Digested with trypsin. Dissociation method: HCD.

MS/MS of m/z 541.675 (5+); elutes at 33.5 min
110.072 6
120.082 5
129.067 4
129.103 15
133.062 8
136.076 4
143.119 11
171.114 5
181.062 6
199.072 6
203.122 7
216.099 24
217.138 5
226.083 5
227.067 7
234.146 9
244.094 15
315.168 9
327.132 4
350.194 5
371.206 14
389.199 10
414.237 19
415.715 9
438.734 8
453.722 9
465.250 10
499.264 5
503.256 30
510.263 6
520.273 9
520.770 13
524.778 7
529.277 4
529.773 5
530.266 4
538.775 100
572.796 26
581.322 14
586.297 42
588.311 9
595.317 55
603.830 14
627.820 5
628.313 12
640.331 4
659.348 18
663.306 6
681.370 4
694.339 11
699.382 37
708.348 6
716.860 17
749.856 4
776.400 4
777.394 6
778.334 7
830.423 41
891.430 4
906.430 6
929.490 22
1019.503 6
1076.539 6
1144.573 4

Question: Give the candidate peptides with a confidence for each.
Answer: GLKDPEHVEALQDQSQVMLSQHSK 0.99

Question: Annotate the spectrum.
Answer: 110.072 -> immonium H | 129.103 -> y1-H2O+ | 143.119 -> a2+ | 171.114 -> b2+ | 216.099 -> internal QS | 234.146 -> y2+ | 244.094 -> internal QD | 315.168 -> internal SQV | 350.194 -> y6++ | 371.206 -> y3+ | 389.199 -> b7++ | 414.237 -> b4+ | 415.715 -> y7++ | 438.734 -> b8++ | 465.250 -> y8++ | 499.264 -> y4+ | 503.256 -> b9++ | 520.273 -> y9-H2O++ | 520.770 -> y9-NH3++ | 529.277 -> y9++ | 529.773 -> b10-H2O++ | 530.266 -> b10-NH3++ | 538.775 -> b10++ | 572.796 -> y10++ | 586.297 -> y5+ | 595.317 -> b11++ | 627.820 -> y11-H2O++ | 628.313 -> y11-NH3++ | 640.331 -> b6+ | 659.348 -> b12++ | 681.370 -> y6-H2O+ | 694.339 -> y12++ | 699.382 -> y6+ | 708.348 -> b13-NH3++ | 716.860 -> b13++ | 749.856 -> y13-NH3++ | 777.394 -> b7+ | 830.423 -> y7+ | 906.430 -> y16-NH3++ | 929.490 -> y8+ | 1076.539 -> b10+ | 1144.573 -> y10+

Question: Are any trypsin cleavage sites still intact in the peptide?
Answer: Total missed: 1 (after K3).